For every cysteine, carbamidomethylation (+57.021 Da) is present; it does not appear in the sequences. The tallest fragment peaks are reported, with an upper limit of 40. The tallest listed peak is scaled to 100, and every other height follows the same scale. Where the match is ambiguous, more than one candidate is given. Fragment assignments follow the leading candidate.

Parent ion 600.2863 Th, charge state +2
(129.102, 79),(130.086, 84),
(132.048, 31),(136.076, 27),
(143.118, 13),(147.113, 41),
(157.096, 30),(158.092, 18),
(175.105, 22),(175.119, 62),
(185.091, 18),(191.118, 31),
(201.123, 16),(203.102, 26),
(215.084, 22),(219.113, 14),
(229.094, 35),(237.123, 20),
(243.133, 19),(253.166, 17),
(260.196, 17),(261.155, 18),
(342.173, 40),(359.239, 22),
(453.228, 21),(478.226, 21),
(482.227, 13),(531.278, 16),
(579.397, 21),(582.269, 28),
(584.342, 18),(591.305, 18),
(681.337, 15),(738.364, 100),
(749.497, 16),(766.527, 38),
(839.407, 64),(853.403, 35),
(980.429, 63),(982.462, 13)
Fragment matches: 175.119 y1 +R, 478.226 y4 +ESS, 591.305 y5 +L, 853.403 y7 +DF, 219.113 b2 +FA, 158.092 y1-NH3, 482.227 y8-H2O^2+, 191.118 a2
Rank 1: FAQDFLESSR (very high, 99%)
Modifications: none
Monoisotopic mass: 1198.5619 Da
Precursor error: -3.2 ppm
Matched intensity: 17%
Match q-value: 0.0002
From protein: aconitate hydratase (acnA1, Q1LN08)
Species: Cupriavidus metallidurans
Observed mass: 1198.558 Da
Stretches of unproven order: F1-A2, D4-F5, E7-S9

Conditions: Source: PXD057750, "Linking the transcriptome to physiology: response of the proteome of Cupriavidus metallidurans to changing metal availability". Sample organism: Cupriavidus metallidurans CH34. Experimental condition: medium: Tris-buffered mineral salt medium with sodium gluconate. The enzyme used for digestion was trypsin. Mass spectrometer: Orbitrap Exploris 480. Fragmentation method: HCD.